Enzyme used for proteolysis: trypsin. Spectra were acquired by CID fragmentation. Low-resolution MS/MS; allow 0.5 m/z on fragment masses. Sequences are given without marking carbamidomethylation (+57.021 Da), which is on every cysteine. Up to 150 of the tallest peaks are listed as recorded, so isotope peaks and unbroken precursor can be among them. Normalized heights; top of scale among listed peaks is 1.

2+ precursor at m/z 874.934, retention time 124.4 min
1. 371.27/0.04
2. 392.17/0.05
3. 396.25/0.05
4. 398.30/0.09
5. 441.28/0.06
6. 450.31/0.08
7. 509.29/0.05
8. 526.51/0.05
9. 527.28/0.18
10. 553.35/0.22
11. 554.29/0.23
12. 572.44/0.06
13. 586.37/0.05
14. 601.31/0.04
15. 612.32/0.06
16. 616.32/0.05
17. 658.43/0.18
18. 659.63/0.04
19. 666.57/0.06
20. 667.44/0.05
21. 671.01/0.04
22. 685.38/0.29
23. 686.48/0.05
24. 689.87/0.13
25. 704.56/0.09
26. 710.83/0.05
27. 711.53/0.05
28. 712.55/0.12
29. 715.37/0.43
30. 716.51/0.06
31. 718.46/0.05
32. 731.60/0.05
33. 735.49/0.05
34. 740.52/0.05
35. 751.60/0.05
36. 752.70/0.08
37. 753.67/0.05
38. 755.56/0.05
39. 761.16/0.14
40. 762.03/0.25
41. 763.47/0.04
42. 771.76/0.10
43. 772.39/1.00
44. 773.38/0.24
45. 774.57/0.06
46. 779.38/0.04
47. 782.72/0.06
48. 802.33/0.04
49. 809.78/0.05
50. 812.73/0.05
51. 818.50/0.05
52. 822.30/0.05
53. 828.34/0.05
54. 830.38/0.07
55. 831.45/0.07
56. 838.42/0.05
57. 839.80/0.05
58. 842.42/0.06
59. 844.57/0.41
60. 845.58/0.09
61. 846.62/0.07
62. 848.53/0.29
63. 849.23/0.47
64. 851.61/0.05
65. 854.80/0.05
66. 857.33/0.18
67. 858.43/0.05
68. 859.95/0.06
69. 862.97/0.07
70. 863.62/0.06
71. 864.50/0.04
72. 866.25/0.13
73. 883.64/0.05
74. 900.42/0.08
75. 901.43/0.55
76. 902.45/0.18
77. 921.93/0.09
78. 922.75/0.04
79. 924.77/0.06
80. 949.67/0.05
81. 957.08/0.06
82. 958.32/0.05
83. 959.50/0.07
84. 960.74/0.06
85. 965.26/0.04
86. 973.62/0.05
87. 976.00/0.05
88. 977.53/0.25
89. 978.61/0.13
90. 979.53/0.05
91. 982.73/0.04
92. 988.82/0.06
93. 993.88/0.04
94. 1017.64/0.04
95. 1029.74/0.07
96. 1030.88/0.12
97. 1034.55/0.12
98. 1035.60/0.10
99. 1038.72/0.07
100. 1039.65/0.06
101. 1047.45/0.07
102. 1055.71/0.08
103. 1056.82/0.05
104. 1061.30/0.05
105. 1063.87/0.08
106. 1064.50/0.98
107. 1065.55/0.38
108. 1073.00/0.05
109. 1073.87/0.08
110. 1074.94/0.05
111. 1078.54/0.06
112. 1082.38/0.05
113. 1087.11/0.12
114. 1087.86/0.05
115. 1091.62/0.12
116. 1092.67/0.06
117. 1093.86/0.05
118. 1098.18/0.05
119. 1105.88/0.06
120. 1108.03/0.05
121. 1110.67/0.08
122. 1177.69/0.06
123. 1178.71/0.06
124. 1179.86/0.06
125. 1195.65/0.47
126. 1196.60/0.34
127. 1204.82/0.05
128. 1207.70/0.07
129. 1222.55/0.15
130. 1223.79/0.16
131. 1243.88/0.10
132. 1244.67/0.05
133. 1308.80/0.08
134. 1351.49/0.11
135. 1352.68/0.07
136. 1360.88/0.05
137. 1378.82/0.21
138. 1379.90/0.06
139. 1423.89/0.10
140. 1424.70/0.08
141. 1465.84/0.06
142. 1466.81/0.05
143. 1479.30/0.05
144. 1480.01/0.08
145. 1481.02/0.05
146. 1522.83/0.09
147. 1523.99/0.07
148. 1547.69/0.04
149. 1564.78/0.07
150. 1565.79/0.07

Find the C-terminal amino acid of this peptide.
Arginine, symbol R.

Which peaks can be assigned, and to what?
398.30 y3 +NVR[+10.0083]
527.28 y4 +E
658.43 y5 +M
715.37 y6 +G
772.39 y7 +G
901.43 y8 +E
1064.50 y9 +Y
1195.65 y10 +M
712.55 y12++ +DL
1522.83 y13 +V
762.03 y13++
441.28 b4
554.29 b5 +L
685.38 b6 +M
848.53 b7 +Y
977.53 b8 +E
1034.55 b9 +G
1091.62 b10 +G
1222.55 b11 +M
1564.78 b14 +ENV
509.29 y4-H2O
1047.45 y9-NH3
959.50 b8-H2O
1547.69 b14-NH3
866.25 prec-H2O++
686.48 b6 iso1
716.51 y6 iso1
773.38 y7 iso1
902.45 y8 iso1
978.61 b8 iso1
1035.60 b9 iso1
1065.55 y9 iso1
1092.67 b10 iso1
1196.60 y10 iso1
1523.99 y13 iso1
1565.79 b14 iso1

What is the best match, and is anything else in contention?
LIVDLMYEGGMENVR[+10.0083]
Certainty: 99%